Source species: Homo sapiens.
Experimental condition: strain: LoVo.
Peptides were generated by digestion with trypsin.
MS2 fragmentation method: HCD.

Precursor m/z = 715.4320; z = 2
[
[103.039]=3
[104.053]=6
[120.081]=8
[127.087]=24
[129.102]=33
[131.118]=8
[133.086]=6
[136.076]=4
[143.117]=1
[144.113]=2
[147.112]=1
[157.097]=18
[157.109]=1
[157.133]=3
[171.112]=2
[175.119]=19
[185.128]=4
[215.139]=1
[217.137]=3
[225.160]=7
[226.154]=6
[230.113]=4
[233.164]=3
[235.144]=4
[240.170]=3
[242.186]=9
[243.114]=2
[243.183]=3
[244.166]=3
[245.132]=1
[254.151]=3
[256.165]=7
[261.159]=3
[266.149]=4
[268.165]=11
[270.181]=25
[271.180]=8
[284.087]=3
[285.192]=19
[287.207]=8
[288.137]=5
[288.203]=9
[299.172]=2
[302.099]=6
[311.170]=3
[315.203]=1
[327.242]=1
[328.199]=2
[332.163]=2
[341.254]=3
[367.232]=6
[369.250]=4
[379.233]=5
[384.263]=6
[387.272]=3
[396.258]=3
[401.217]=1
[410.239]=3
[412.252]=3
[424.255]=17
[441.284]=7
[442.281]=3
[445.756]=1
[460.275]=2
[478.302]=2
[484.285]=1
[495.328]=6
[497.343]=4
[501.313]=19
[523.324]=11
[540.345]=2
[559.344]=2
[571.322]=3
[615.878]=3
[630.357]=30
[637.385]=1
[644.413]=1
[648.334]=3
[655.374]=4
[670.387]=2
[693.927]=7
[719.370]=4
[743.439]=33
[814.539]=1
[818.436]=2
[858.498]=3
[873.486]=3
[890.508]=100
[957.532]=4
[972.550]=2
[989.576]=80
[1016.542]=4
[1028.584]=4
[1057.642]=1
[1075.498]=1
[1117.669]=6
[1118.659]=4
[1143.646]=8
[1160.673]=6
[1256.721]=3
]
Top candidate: GVLK(carb)VFLENVIR
Probability correct: 60%
Not ruled out: (carb)-GVLKVFLENVIR [40%]
Localization is not certain.
Taxon: Homo sapiens | Precursor neutral mass: 1428.849 Da
Marked peaks, assuming the first:
| m/z | ion |
|---|---|
| 175.119 | y1+ |
| 288.203 | y2+ |
| 387.272 | y3+ |
| 501.313 | y4+ |
| 630.357 | y5+ |
| 743.439 | y6+ |
| 890.508 | y7+ |
| 445.756 | y7++ |
| 989.576 | y8+ |
| 1160.673 | y9+ |
| 637.385 | y10++ |
| 157.097 | b2+ |
| 270.181 | b3+ |
| 441.284 | b4+ |
| 540.345 | b5+ |
| 157.109 | y1-H2O+ |
| 271.180 | y2-NH3+ |
| 484.285 | y4-NH3+ |
| 873.486 | y7-NH3+ |
| 972.550 | y8-NH3+ |
| 1143.646 | y9-NH3+ |
| 424.255 | b4-NH3+ |
| 523.324 | b5-NH3+ |
| 670.387 | b6-NH3+ |
| 129.102 | a2+ |
| 242.186 | a3+ |
| 233.164 | int. FL-CO |
| 261.159 | int. FL |
| 285.192 | int. LK(carb) |
| 384.263 | int. VLK(carb) |
| 120.081 | Imm-F |